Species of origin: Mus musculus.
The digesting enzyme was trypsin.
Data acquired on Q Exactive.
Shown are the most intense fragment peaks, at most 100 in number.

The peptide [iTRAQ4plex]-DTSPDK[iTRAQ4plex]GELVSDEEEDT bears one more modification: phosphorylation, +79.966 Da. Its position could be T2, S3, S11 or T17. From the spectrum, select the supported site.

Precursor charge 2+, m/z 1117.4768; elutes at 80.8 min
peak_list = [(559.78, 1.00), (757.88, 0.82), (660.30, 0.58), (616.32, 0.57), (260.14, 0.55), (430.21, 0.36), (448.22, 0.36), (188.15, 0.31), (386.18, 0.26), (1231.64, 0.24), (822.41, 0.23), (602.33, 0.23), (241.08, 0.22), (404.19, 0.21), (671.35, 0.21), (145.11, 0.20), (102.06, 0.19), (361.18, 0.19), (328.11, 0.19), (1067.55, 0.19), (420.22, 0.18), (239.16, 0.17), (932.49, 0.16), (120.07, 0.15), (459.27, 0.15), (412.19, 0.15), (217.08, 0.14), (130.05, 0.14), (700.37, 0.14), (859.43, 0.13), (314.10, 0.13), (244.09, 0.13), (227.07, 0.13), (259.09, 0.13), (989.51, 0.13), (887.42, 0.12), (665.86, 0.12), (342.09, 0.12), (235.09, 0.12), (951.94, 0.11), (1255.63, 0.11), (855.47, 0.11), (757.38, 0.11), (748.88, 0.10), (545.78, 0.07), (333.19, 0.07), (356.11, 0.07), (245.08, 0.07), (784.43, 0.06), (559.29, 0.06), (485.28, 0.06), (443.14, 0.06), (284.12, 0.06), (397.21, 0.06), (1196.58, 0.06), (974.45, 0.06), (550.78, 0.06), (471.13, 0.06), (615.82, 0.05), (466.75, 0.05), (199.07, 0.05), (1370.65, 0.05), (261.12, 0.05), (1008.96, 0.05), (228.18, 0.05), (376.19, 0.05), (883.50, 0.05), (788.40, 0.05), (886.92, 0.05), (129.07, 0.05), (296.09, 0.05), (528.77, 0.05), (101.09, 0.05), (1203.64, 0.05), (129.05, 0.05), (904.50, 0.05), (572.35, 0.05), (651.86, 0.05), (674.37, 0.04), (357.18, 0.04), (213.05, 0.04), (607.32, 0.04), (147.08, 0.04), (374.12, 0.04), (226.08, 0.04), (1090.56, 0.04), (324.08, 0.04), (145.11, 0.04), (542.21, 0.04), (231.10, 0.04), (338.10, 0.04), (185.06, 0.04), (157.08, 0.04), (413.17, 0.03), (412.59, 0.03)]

Result: site S11, [iTRAQ4plex]-DTSPDK[iTRAQ4plex]GELVS[Phospho]DEEEDT. S11 accounts for y1 at 120.07 and y2 at 235.09, which T17 cannot do. Looking at b8++ at 559.78, b9++ at 616.32 and b5 at 660.30, the match is with S11, not with S3. Ion(s) b8++ at 559.78, b9++ at 616.32 and b5 at 660.30: match for S11, no match for T2.

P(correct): 0.99
Annotation: y1-H2O (102.06), y1 (120.07), whole tag (145.11), y2-H2O (217.08), int DE-H2O (227.07), int EE-CO (231.10), y2 (235.09), int EE-H2O (241.08), int DE (245.08), int EE (259.09), b1 (260.14), a2 (333.19), int DEE-H2O (356.11), b2 (361.18), int DEE (374.12), a3 (420.22), b3-H2O (430.21), b3 (448.22), int K[iTRAQ4plex]GE (459.27), int PDK[iTRAQ4plex] (485.28), b8-H2O++ (550.78), b8++ (559.78), int K[iTRAQ4plex]GEL (572.35), b9-H2O++ (607.32), b9++ (616.32), b5 (660.30), b10++ (665.86), int PDK[iTRAQ4plex]GE (671.35), b11-H3PO4++ (700.37), b12-H3PO4++ (757.88), int PDK[iTRAQ4plex]GEL (784.43), b13-H3PO4++ (822.41), b14-H3PO4++ (886.92), a6 (904.50), b6 (932.49), b7 (989.51), b16-H3PO4++ (1008.96), a9 (1203.64), b9 (1231.64)